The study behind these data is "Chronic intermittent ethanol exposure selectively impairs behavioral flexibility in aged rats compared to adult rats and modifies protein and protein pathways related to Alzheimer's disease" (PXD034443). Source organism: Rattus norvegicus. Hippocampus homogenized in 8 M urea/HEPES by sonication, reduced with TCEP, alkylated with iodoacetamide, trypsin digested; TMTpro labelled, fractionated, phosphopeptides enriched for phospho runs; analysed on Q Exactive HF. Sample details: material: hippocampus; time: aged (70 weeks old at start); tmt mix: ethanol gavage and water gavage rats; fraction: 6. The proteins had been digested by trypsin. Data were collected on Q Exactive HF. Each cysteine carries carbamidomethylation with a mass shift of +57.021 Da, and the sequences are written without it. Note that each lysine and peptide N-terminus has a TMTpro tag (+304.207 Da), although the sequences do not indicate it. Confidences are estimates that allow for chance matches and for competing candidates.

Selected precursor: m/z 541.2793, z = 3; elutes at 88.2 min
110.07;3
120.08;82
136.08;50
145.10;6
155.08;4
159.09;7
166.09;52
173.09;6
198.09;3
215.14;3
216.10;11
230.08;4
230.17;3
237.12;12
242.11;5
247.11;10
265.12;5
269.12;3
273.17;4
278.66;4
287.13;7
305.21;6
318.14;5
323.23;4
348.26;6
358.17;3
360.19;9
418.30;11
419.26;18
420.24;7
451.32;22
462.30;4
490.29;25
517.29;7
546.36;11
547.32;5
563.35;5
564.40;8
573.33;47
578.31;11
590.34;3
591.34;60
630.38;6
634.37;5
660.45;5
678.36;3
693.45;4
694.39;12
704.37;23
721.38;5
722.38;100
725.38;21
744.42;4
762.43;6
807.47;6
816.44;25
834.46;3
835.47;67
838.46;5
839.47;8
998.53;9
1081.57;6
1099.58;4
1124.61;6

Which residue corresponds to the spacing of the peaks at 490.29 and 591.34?
That is a gap of 101.05, so it matches threonine (T) (residue mass 101.05).

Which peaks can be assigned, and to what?
120.08: F immonium
136.08: Y immonium
145.10: int. AT-CO
155.08: int. AT-H2O
166.09: y1+
173.09: int. AT
198.09: int. SQ-H2O
216.10: int. SQ
237.12: y2+
247.11: int. YT-H2O
265.12: int. YT
269.12: int. ASQ-H2O
287.13: int. ASQ
305.21: whole tag
358.17: int. ASQA
419.26: b1+
462.30: a2+
490.29: b2+
563.35: a3+
573.33: b3-H2O+
591.34: b3+
694.39: a4+
704.37: b4-H2O+
722.38: b4+
807.47: a5+
835.47: b5+
998.53: b6+
1081.57: b7-H2O+
1099.58: b7+

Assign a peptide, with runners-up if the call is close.
NATMLYTASQAF
Confidence: firm

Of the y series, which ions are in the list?
y1 and y2.

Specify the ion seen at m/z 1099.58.
The m/z 1099.58 peak is b7+, meaning the first 7 residues (NATMLYT), charge 1+.